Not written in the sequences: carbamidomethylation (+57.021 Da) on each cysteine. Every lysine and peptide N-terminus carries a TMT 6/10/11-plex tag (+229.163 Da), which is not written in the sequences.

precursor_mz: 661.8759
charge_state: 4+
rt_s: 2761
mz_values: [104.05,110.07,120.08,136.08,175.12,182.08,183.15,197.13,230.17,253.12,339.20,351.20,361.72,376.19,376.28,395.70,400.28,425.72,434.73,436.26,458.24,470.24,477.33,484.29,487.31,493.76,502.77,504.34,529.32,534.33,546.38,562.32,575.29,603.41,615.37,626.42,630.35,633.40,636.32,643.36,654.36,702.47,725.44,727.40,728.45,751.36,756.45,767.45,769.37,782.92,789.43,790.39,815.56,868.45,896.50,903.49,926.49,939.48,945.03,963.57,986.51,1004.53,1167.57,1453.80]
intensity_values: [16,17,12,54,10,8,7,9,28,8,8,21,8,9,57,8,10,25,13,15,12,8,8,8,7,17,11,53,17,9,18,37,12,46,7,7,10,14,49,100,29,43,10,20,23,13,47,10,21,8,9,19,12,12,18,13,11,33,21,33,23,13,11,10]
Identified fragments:
* 175.12 = y1 +R
* 458.24 = y4 +PGE
* 654.36 = y6 +PV
* 767.45 = y7 +L
* 963.57 = y9 +PV
* 1453.80 = y13
* 727.40 = y13 2+
* 896.50 = y16 2+ +PLQ
* 945.03 = y17 2+ +P
* 630.35 = y17 3+
* 400.28 = b2 +GL
* 529.32 = b3 +E
* 643.36 = b4 +N
* 756.45 = b5 +L
* 782.92 = y14-NH3 2+
* 615.37 = a4
* 728.45 = a5
* 339.20 = internal PLQ
* 351.20 = internal PVPG
* 436.26 = internal PPLQ
* 110.07 = imm(H)
* 230.17 = whole tag
Top hit: GLENLPPLQPQQHPVLPVPGER, probability 99%
Modifications: only the fixed ones
Formula: C117[13C]4H195N32[15N]O33
Intensity explained: 38%
Backbone bonds with an ion: 11 of 21
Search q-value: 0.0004
Organism: Rattus norvegicus
Precursor neutral mass: 2643.474 Da
Order not fixed by the main ion series: G1-L2, P7-Q9, P10-H13, P14-V15, P17-V18, P19-E21
Probable co-eluting peptide: DYQPGITYIVVQK [z=3] - y1 376.28, y2 504.34, y3 603.41, b3 636.32, y4 702.47, b5 790.39, y5 815.56, b7 1004.53

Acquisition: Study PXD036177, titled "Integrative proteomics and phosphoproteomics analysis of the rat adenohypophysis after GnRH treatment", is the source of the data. The analysed material came from Rattus norvegicus. Conditions of this sample: material: adenohypophysis; multiplexed conditions: negative control and GnRH (gonadorelin) treated. Peptides were produced with trypsin as the protease. Setup: Q Exactive HF, HCD.